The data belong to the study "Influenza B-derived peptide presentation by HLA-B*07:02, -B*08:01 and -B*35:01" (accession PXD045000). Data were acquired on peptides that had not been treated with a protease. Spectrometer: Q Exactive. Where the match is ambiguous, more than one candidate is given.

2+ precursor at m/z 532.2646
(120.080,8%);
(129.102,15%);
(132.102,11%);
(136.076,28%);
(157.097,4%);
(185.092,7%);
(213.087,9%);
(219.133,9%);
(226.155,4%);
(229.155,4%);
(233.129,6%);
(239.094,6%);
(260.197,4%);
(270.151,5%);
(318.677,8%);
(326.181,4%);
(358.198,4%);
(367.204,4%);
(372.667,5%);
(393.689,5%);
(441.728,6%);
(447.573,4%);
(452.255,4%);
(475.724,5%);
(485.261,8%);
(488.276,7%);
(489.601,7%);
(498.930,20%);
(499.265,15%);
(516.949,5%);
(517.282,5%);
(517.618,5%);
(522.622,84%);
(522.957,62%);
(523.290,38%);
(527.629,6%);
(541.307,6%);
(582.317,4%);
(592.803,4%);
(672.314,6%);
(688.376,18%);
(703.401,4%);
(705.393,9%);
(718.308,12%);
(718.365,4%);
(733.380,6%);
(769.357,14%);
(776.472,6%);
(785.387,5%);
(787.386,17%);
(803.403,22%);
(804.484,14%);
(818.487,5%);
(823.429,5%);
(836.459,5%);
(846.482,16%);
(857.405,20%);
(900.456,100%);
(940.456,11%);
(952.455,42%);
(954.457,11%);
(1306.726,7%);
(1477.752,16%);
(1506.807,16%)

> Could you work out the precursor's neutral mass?
1062.515 Da, found by subtracting 1.00728 from the m/z and multiplying the difference by 2.

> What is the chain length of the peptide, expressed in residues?
Number of residues: 9.

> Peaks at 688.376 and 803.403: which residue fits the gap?
They sit 115.027 apart, and that matches aspartate (D) (residue mass 115.027).

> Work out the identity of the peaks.
900.456 [y8], 136.076 [immonium Y], 803.403 [y7], 688.376 [y6], 132.102 [y1], 120.080 [immonium F], 233.129 [a2], 541.307 [y5], 441.728 [y8-H2O^2], 393.689 [y7-NH3^2], 785.387 [y7-H2O], 326.181 [y3]

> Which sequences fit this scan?
YPDFSKGHL
Confidence: 99%
Also possible: none